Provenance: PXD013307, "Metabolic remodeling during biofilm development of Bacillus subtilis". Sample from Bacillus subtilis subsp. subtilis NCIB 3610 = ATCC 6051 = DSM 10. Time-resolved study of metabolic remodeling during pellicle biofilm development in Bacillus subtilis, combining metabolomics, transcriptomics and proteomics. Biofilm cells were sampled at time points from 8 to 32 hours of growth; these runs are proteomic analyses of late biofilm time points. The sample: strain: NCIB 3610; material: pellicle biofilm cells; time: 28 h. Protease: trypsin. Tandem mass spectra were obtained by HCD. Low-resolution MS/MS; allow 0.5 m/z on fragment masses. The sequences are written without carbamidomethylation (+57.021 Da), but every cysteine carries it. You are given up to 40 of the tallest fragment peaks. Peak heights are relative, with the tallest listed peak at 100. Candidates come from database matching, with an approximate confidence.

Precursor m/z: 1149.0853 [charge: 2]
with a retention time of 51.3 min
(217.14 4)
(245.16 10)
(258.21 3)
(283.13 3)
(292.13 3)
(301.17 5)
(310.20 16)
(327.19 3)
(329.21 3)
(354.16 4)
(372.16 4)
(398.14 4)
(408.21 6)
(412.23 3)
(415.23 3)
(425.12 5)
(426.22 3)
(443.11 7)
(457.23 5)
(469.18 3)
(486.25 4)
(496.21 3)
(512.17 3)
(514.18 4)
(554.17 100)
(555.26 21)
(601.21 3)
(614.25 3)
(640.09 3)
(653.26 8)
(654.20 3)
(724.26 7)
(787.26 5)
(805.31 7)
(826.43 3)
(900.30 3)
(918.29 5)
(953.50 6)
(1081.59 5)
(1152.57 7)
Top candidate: AAADGGASGFILNAQTQAVPFYK
Conf.: firm
Monoisotopic mass: 2296.1488 Da | Precursor mass error: +3.2 ppm | Explained intensity: 80% | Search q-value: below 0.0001 | Protein match: Uncharacterized N-acetyltransferase YjcF (yjcF, O31628) | Protein positions: 93-115 | Neutral mass: 2296.156 Da
Interpreted peaks:
- 292.13: y2-H2O
- 301.17: a4
- 310.20: y2
- 329.21: b4
- 415.23: a6
- 425.12: b6-H2O
- 443.11: b6
- 457.23: y3
- 486.25: a7
- 496.21: b7-H2O
- 514.18: b7
- 554.17: y4
- 555.26: y4 isotope
- 601.21: b8
- 653.26: y5
- 654.20: y5 isotope
- 724.26: y6
- 787.26: b10-H2O
- 805.31: b10
- 900.30: b11-H2O
- 918.29: b11
- 953.50: y8
- 1081.59: y9
- 1152.57: y10